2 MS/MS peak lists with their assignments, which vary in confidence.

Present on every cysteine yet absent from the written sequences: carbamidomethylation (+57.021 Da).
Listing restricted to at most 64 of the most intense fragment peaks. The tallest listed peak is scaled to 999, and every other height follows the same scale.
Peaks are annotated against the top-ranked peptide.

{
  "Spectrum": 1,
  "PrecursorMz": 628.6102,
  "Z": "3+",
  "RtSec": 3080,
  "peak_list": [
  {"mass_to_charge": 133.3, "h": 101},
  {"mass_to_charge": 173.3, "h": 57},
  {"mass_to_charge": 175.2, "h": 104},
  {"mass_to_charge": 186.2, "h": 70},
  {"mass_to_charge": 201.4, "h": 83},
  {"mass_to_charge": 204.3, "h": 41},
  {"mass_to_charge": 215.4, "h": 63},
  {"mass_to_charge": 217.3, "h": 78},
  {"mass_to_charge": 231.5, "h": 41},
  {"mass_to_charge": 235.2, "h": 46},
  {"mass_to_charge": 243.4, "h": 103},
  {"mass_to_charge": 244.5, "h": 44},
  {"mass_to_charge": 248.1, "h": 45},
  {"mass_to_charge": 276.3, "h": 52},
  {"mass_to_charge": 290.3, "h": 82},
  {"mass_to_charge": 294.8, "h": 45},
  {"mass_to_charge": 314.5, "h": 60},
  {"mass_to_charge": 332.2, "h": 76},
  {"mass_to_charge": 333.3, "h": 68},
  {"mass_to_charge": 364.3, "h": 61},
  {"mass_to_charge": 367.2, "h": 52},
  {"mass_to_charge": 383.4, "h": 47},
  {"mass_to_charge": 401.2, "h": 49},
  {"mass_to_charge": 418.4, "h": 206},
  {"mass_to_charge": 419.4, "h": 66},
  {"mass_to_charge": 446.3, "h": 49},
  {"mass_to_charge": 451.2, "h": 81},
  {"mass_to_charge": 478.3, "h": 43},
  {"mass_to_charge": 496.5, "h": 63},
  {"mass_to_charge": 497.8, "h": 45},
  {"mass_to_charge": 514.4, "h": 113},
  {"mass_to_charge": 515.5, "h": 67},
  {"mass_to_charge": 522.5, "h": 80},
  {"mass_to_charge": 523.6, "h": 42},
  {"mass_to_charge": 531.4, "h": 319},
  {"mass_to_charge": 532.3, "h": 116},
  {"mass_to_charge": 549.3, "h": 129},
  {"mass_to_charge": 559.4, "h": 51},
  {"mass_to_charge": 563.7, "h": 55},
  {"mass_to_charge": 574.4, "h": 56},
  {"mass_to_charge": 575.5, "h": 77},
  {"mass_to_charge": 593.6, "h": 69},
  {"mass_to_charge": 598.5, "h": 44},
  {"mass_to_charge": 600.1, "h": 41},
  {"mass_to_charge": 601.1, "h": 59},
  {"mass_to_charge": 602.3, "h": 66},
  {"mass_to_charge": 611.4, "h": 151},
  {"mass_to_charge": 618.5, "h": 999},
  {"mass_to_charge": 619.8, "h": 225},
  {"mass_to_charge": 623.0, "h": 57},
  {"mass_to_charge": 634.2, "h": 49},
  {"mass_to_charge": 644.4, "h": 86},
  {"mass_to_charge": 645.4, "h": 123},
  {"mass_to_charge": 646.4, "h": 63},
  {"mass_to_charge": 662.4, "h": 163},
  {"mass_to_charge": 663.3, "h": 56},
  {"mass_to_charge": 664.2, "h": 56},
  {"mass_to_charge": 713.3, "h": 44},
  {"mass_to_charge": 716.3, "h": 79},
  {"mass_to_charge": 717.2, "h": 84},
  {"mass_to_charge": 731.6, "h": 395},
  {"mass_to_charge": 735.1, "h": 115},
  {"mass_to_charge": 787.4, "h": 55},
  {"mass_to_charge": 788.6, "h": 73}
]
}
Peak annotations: {"175.2": "y1", "186.2": "b2", "290.3": "y2", "418.4": "y3", "419.4": "y3 13C", "514.4": "y4-NH3", "531.4": "y4", "549.3": "b5", "618.5": "y5", "644.4": "b6-H2O", "645.4": "b6-NH3", "646.4": "b6-NH3 13C", "662.4": "b6", "663.3": "b6 13C", "731.6": "y6"}
Rank 1: GQM[Oxidation]SEITDDCLSLQDR
ID confidence: 99%
Next best: none found

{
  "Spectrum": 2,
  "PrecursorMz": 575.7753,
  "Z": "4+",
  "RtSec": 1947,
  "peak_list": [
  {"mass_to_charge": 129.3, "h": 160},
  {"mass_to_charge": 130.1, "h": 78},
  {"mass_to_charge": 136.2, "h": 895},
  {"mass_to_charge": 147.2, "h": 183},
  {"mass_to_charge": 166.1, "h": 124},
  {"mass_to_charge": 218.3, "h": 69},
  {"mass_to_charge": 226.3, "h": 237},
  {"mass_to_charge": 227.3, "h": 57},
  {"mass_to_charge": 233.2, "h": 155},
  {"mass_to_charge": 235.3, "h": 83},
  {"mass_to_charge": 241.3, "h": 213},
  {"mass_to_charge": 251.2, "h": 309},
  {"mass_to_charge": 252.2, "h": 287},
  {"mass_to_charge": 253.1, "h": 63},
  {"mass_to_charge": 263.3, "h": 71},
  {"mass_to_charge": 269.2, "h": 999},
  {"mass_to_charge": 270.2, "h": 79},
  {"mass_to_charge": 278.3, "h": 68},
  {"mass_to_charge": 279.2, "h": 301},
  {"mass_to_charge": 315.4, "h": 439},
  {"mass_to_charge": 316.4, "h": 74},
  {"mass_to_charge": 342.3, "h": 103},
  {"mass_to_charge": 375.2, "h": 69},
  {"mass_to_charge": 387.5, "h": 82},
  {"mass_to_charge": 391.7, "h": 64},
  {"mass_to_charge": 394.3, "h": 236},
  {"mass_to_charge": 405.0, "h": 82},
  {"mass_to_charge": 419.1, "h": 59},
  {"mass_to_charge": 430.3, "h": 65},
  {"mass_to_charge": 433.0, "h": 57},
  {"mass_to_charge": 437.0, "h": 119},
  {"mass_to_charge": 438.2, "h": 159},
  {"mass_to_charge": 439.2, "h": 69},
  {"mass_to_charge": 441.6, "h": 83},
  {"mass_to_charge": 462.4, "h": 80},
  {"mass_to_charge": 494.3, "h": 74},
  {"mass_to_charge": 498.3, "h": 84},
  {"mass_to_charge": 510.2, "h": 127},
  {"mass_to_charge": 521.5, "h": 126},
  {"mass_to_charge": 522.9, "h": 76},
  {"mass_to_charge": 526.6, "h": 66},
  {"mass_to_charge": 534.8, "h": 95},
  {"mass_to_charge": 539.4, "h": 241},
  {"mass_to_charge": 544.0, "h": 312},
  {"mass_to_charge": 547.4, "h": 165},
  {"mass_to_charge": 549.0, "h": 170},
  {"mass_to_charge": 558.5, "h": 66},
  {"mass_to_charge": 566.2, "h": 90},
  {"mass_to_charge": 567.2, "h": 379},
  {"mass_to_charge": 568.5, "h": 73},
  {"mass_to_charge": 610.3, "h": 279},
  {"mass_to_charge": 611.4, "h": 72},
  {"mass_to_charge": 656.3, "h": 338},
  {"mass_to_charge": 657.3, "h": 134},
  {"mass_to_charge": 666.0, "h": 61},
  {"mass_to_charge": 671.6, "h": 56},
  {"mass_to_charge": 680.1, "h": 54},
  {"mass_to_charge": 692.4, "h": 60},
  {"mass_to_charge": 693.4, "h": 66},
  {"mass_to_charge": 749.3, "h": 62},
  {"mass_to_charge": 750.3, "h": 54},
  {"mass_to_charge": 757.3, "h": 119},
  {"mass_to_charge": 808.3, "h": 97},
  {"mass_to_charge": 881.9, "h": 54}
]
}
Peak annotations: {"279.2": "b5(2+)", "462.4": "b9(2+)", "539.4": "b5-H2O", "693.4": "b13(2+)"}
Rank 1: QEEGLHAGTM[Oxidation]LTTLTAQDPDR
ID confidence: 40%
Next best: none found

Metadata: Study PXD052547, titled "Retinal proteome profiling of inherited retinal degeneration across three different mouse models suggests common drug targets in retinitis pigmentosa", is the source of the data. Sample species: Mus musculus. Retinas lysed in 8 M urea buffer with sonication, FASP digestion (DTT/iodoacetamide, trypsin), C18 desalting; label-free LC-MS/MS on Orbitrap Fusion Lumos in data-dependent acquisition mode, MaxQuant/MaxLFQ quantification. The proteins were cleaved with trypsin. Measured on Orbitrap Fusion Lumos (HCD). Fragment tolerance: 0.5 m/z.